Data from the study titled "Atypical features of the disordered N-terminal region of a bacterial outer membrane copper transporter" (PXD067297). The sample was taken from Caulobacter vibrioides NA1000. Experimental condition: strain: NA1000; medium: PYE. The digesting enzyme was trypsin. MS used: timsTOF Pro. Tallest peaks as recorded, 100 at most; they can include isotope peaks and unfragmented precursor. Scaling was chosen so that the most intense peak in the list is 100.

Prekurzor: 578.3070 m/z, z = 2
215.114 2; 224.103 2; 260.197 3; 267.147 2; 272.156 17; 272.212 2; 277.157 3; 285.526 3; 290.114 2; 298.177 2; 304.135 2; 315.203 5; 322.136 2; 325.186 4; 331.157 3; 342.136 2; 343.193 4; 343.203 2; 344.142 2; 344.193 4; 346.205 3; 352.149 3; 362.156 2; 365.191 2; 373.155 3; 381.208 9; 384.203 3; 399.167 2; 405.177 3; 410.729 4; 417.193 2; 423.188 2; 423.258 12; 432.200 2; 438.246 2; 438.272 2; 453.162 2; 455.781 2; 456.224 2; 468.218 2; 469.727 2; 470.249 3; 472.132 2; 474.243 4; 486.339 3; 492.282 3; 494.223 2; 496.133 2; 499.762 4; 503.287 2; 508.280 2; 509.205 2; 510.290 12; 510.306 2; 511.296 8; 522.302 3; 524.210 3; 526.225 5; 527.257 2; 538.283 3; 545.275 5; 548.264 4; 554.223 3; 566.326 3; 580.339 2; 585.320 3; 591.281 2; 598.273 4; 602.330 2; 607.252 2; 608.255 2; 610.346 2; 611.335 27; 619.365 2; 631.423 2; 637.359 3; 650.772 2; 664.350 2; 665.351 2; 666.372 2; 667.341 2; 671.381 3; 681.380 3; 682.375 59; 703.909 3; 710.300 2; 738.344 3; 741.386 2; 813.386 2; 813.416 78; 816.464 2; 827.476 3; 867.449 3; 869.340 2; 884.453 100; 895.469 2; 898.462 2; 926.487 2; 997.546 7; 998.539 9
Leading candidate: SAIAMATSYLK 99%
Chemical formula: C51H86N12O16S | Error: -0.9 ppm | Intensity explained: 63% | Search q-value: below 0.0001 | Species: Caulobacter vibrioides | Neutral mass: 1154.599 Da | Termini: one end was not made by the enzyme
Marked peaks:
- y2, 260.197
- b3, 272.156
- a4, 315.203
- b4-H2O, 325.186
- b4, 343.193
- TSY internal, 352.149
- ATSY internal, 423.188
- y3, 423.258
- b5-H2O, 456.224
- b5, 474.243
- y4-H2O, 492.282
- y4, 510.290
- y4 iso1, 511.296
- b6-H2O, 527.257
- b6, 545.275
- y5, 611.335
- y6-NH3, 665.351
- y6, 682.375
- y7, 813.416
- y8, 884.453
- y9, 997.546